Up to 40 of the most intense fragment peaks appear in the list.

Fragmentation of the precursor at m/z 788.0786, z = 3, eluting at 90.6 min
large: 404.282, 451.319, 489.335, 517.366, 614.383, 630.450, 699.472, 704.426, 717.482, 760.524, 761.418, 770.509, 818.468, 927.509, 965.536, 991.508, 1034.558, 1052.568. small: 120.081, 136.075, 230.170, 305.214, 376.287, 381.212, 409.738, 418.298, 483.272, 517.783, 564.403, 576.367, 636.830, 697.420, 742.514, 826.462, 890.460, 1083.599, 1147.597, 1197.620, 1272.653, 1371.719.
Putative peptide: (tmtpro)-LASQNFSYGVTEM(ox)YK(tmtpro), probability 0.99
PTMs: a TMTpro tag on the N-terminus, oxidation on M13 and a TMTpro tag on K15; Monoisotopic mass: 2361.2172 Da; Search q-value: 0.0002; Protein's organism: Homo sapiens; Measured neutral mass: 2361.214 Da; Residues the ladder does not order: none
Ion assignments:
imm F 120.08
imm Y 136.08
intact tag 305.21
y3^2 381.21
b1 418.30
y1 451.32
b2 489.34
b3 576.37
y2 614.38
y3-64 697.42
b4 704.43
y3 761.42
b5 818.47
y4-64 826.46
y4 890.46
y5-64 927.51
b6 965.54
y5 991.51
b7-18 1034.56
b7 1052.57
y7-64 1083.60
y7 1147.60
b8-18 1197.62
b9 1272.65
b10 1371.72

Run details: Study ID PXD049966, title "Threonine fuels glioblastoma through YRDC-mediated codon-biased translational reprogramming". In terms of species, the sample is from Homo sapiens. The study asks how threonine and the tRNA t6A-modifying enzyme YRDC support elevated translation in glioblastoma stem cells. Proteomes of patient-derived glioblastoma stem cells grown in control or threonine-altered medium were compared using multiplexed TMTpro labelling. Sample conditions: strain: GSC456; material: glioblastoma stem cells; health: glioblastoma; fraction: 04. The enzyme used for digestion was trypsin. Mass spectrometer Orbitrap Fusion Lumos, fragmentation HCD.